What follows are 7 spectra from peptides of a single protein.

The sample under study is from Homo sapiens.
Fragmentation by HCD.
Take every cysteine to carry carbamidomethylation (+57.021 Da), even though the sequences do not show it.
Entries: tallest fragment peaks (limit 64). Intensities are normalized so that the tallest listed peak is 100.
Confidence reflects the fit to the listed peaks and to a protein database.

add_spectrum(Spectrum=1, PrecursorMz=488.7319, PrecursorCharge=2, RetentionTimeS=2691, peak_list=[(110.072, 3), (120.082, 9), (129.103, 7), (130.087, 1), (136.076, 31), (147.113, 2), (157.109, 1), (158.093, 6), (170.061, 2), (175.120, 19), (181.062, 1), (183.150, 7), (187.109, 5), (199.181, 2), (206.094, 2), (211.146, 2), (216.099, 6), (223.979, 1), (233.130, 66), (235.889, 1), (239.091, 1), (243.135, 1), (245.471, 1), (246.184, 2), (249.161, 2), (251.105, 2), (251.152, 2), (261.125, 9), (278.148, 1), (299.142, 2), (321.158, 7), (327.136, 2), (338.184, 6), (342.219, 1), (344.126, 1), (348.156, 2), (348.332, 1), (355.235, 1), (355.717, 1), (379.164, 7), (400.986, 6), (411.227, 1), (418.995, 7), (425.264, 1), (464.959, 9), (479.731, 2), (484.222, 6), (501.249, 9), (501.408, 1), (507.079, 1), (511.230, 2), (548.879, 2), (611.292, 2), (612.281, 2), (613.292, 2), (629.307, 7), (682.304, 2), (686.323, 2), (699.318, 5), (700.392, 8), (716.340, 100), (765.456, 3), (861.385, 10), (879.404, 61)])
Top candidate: PYSQYYR
Confidence: 99%
Explained peaks:
175.120: y1+
338.184: y2+
501.249: y3+
629.307: y4+
716.340: y5+
879.404: y6+
261.125: b2+
348.156: b3+
157.109: y1-H2O+
158.093: y1-NH3+
321.158: y2-NH3+
484.222: y3-NH3+
612.281: y4-NH3+
699.318: y5-NH3+
861.385: y6-H2O+
233.130: a2+
479.731: precursor-H2O++
216.099: int. SQ
251.105: int. YS
299.142: int. YY-CO
327.136: int. YY
379.164: int. YSQ
136.076: imm(Y)

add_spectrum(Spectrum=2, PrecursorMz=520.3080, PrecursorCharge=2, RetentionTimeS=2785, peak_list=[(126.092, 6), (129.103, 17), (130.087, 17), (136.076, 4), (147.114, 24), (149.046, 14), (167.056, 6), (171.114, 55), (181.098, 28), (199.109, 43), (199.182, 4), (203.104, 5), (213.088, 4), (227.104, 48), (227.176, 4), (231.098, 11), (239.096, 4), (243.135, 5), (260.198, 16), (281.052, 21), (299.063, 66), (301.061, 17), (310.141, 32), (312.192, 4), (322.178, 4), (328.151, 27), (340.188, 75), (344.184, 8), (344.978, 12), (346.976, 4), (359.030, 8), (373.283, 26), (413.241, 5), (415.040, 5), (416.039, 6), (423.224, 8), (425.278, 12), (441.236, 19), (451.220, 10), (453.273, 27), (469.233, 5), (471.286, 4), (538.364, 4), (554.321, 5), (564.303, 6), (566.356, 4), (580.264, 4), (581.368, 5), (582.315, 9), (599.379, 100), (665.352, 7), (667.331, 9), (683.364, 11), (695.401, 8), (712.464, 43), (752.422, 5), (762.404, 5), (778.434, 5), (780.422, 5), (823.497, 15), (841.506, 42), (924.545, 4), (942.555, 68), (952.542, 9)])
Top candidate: PTELPELLK
Confidence: 99%
Explained peaks:
147.114: y1+
260.198: y2+
373.283: y3+
599.379: y5+
712.464: y6+
841.506: y7+
942.555: y8+
199.109: b2+
328.151: b3+
441.236: b4+
667.331: b6+
780.422: b7+
129.103: y1-H2O+
130.087: y1-NH3+
581.368: y5-H2O+
823.497: y7-H2O+
924.545: y8-H2O+
181.098: b2-H2O+
310.141: b3-H2O+
423.224: b4-H2O+
762.404: b7-H2O+
171.114: a2+
413.241: a4+
752.422: a7+
199.182: int. LL-CO
203.104: int. TE-CO
213.088: int. TE-H2O
227.104: int. PE
227.176: int. LL
231.098: int. TE
243.135: int. EL
322.178: int. ELP-H2O
340.188: int. ELP
344.184: int. TEL
453.273: int. LPEL
469.233: int. ELPE

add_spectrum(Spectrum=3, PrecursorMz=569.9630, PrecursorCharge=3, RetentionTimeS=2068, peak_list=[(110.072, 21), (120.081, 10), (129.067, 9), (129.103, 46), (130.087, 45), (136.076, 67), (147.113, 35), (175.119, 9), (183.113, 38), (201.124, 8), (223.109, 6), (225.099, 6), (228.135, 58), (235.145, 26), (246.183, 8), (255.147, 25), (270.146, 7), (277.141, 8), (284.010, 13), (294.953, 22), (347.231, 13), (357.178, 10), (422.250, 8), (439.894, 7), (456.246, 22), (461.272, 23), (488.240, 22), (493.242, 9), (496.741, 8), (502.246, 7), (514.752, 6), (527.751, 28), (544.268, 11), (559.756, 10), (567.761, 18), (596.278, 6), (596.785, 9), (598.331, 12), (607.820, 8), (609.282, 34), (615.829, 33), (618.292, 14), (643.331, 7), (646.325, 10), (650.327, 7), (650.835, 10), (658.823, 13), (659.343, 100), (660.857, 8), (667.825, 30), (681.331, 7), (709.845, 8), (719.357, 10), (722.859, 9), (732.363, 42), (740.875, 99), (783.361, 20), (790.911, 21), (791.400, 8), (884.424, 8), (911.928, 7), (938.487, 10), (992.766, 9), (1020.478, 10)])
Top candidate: GAVYSHRPNQHNTVK
Confidence: 99%
Explained peaks:
147.113: y1+
246.183: y2+
347.231: y3+
461.272: y4+
598.331: y5+
615.829: y10++
659.343: y11++
740.875: y12++
129.067: b2+
228.135: b3+
681.331: b12++
129.103: y1-H2O+
130.087: y1-NH3+
650.835: y11-NH3++
732.363: y12-NH3++
722.859: b13-H2O++
183.113: int. TV-H2O
201.124: int. TV
225.099: int. SH
544.268: int. YSHR
110.072: imm(H)
136.076: imm(Y)

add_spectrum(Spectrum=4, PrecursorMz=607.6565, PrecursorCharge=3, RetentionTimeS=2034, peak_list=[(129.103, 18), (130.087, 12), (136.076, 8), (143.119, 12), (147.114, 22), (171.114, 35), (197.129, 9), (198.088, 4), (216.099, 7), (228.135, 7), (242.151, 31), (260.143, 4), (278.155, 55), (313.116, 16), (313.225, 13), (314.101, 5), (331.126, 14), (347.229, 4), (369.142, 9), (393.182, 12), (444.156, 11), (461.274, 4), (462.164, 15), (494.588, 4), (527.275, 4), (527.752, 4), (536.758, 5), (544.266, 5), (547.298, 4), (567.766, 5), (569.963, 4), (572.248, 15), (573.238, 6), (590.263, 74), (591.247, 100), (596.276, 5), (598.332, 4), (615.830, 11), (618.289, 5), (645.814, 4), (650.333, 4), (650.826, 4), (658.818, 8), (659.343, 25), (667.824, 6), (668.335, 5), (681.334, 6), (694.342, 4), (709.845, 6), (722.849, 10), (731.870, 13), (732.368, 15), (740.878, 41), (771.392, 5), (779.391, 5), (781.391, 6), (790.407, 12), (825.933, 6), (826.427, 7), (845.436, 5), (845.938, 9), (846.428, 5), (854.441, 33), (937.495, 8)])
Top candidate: IGAVYSHRPNQHNTVK
Confidence: 99%
Explained peaks:
147.114: y1+
347.229: y3+
461.274: y4+
598.332: y5+
937.495: y8+
547.298: y9++
615.830: y10++
659.343: y11++
740.878: y12++
790.407: y13++
527.275: y13+++
825.933: y14++
854.441: y15++
569.963: y15+++
171.114: b2+
242.151: b3+
129.103: y1-H2O+
130.087: y1-NH3+
650.333: y11-H2O++
650.826: y11-NH3++
731.870: y12-H2O++
732.368: y12-NH3++
845.436: y15-H2O++
845.938: y15-NH3++
779.391: b14-H2O++
143.119: a2+
198.088: int. NT-H2O
216.099: int. NT
228.135: int. GAV
544.266: int. YSHR
136.076: imm(Y)
826.427: y14++ M+1

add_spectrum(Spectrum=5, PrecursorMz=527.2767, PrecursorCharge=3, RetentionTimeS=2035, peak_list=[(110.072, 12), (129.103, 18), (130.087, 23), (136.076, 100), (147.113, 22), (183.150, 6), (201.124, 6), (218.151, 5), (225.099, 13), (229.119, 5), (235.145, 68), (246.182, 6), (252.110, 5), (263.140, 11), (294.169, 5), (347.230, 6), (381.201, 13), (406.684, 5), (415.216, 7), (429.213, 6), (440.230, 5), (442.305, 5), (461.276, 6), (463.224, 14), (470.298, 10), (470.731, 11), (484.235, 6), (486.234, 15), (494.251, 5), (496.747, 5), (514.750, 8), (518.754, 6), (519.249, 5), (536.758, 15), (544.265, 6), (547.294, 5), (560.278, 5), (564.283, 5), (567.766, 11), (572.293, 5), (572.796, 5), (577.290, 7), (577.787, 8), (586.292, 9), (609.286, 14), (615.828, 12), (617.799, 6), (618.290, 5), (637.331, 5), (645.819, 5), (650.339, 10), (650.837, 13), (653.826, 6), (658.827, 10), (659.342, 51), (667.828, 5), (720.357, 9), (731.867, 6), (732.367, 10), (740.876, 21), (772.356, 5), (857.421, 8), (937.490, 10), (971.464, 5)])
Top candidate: VYSHRPNQHNTVK
Confidence: 99%
Explained peaks:
147.113: y1+
246.182: y2+
347.230: y3+
461.276: y4+
937.490: y8+
547.294: y9++
615.828: y10++
659.342: y11++
740.876: y12++
494.251: y12+++
263.140: b2+
560.278: b9++
667.828: b11++
129.103: y1-H2O+
130.087: y1-NH3+
650.339: y11-H2O++
650.837: y11-NH3++
731.867: y12-H2O++
732.367: y12-NH3++
235.145: a2+
201.124: int. TV
225.099: int. SH
252.110: int. HN
294.169: int. HR
381.201: int. SHR
544.265: int. YSHR
110.072: imm(H)
136.076: imm(Y)

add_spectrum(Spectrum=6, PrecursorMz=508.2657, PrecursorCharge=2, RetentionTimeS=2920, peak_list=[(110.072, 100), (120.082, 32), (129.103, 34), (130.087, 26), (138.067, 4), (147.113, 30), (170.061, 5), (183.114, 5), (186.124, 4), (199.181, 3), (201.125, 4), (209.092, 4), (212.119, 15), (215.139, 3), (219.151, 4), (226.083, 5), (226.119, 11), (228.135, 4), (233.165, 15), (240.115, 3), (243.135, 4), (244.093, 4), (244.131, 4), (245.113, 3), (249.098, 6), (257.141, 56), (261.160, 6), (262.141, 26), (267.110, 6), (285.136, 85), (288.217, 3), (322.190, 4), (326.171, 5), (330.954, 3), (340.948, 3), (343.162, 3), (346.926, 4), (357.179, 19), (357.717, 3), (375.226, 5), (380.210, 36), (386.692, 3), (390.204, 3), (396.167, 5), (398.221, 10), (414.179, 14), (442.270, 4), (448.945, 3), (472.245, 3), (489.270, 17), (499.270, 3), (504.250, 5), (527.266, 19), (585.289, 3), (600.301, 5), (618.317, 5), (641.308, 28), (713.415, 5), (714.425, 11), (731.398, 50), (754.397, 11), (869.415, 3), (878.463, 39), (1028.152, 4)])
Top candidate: HFLENLDK
Confidence: 99%
Explained peaks:
147.113: y1+
262.141: y2+
375.226: y3+
489.270: y4+
618.317: y5+
731.398: y6+
878.463: y7+
285.136: b2+
398.221: b3+
527.266: b4+
641.308: b5+
754.397: b6+
869.415: b7+
129.103: y1-H2O+
130.087: y1-NH3+
244.131: y2-H2O+
245.113: y2-NH3+
472.245: y4-NH3+
600.301: y5-H2O+
380.210: b3-H2O+
257.141: a2+
499.270: a4+
215.139: int. LE-CO
226.083: int. EN-H2O
228.135: int. NL
233.165: int. FL-CO
243.135: int. LE
244.093: int. EN
261.160: int. FL
343.162: int. NLD
357.179: int. LEN
390.204: int. FLE
504.250: int. FLEN
110.072: imm(H)
120.082: imm(F)

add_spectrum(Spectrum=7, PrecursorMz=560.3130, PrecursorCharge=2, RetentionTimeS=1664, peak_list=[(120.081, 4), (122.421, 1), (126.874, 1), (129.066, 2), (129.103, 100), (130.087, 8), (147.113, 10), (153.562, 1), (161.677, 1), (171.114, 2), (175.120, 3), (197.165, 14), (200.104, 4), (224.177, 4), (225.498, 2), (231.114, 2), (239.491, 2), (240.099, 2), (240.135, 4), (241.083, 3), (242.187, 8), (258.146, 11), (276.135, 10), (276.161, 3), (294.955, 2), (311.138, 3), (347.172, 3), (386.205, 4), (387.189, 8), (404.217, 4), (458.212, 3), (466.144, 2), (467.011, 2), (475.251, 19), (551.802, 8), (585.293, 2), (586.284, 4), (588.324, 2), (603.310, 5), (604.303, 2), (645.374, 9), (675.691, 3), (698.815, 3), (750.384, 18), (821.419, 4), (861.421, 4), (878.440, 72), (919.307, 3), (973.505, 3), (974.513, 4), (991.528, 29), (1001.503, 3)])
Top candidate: KLGAFQAQEK
Confidence: 99%
Explained peaks:
147.113: y1+
276.161: y2+
404.217: y3+
475.251: y4+
603.310: y5+
750.384: y6+
821.419: y7+
878.440: y8+
991.528: y9+
242.187: b2+
645.374: b6+
973.505: b9+
129.103: y1-H2O+
130.087: y1-NH3+
258.146: y2-H2O+
386.205: y3-H2O+
387.189: y3-NH3+
585.293: y5-H2O+
586.284: y5-NH3+
861.421: y8-NH3+
974.513: y9-NH3+
224.177: b2-H2O+
551.802: precursor-NH3++
129.066: int. GA
171.114: int. LG
200.104: int. QA
276.135: int. FQ
347.172: int. AFQ
120.081: imm(F)

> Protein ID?
DNA primase small subunit (PRIM1, P49642).

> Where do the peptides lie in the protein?
PTELPELLK (6-14), PYSQYYR (22-28), IGAVYSHRPNQHNTVK (80-95), GAVYSHRPNQHNTVK (81-95), VYSHRPNQHNTVK (83-95), KLGAFQAQEK (95-104), HFLENLDK (397-404).

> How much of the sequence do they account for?
They account for 49 of the protein's 420 residues (12%).